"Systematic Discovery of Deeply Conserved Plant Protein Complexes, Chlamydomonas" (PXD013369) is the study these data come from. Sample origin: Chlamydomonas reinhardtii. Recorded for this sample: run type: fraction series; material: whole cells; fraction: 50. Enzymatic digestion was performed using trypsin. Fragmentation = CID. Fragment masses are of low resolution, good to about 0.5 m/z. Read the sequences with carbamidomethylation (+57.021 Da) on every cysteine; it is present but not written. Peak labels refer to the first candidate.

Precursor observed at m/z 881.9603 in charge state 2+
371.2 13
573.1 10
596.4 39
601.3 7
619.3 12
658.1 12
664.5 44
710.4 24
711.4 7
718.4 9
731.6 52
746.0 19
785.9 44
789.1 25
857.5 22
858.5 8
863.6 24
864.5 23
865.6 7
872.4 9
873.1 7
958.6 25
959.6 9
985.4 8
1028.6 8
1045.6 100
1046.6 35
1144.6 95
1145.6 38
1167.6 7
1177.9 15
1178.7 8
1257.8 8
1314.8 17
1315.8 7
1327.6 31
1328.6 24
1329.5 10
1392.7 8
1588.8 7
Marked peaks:
m/z 371.2: y3
m/z 573.1: y10^2
m/z 596.4: y5
m/z 601.3: b6-18
m/z 619.3: b6
m/z 658.1: y12^2
m/z 710.4: y6
m/z 711.4: y6 13C
m/z 718.4: b7
m/z 731.6: y13^2
m/z 789.1: y14^2
m/z 857.5: y7
m/z 858.5: y7 13C
m/z 873.1: precursor-18^2
m/z 958.6: y8
m/z 959.6: y8 13C
m/z 1028.6: y9-17
m/z 1045.6: y9
m/z 1046.6: y9 13C
m/z 1144.6: y10
m/z 1145.6: y10 13C
m/z 1167.6: b11
m/z 1257.8: y11
m/z 1314.8: y12
m/z 1315.8: y12 13C
m/z 1392.7: b13
m/z 1588.8: b15
Peptide candidates: {"GEDFGIVSTFNPKPVR": "99%"}
Mods: none
Molecular formula: C80H123N21O24
Mass error: +0.6 ppm
Bonds covered: 12 of 15
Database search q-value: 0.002
Observed mass: 1761.906 Da
Residues the ladder does not order: G1-E2, P12-K13, P14-V15